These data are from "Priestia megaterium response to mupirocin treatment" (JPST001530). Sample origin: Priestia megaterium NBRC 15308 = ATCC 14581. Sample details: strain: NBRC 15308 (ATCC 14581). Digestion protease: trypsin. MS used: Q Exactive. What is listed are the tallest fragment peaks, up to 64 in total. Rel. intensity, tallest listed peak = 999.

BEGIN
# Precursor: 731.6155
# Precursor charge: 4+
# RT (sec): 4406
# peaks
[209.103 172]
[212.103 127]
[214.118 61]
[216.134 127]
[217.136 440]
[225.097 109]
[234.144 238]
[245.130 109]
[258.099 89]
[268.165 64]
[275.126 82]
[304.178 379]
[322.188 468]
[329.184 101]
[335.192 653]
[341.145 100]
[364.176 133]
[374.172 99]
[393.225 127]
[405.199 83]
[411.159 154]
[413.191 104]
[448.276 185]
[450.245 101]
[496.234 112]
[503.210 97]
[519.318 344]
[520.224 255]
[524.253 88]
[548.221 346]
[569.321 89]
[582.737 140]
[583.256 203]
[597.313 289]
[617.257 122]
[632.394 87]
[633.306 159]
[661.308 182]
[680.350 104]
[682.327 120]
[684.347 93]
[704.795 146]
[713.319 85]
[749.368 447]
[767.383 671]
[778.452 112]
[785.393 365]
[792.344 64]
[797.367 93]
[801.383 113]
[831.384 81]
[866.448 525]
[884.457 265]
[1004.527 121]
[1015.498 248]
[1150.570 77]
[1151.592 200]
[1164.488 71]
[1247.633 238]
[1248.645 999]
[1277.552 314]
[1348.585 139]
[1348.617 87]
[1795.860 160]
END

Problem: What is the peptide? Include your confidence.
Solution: AIHAGFTSVMIDASHHPFEENIAITSK
Match probability: 99%

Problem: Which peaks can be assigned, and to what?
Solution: {"209.10": "int HA", "216.13": "y2-H2O+", "217.14": "int MI-CO", "225.10": "int SH", "234.14": "y2+", "245.13": "int MI", "275.13": "int HH", "304.18": "b3-H2O+", "322.19": "b3+", "335.19": "y3+", "374.17": "int PFE", "393.23": "b4+", "411.16": "int DASH", "413.19": "int HAGF", "448.28": "y4+", "450.25": "b5+", "503.21": "int PFEE", "519.32": "y5+", "569.32": "a6+", "597.31": "b6+", "617.26": "int PFEEN", "632.39": "y6+", "680.35": "b7-H2O+", "684.35": "y12-H2O++", "767.38": "b8-H2O+", "785.39": "b8+", "866.45": "b9-H2O+", "884.46": "b9+", "1004.53": "y9+", "1015.50": "b10+", "1151.59": "y10+", "1248.65": "y11+", "1795.86": "y16+"}

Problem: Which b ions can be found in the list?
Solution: b3, b4, b5, b6, b8, b9 and b10.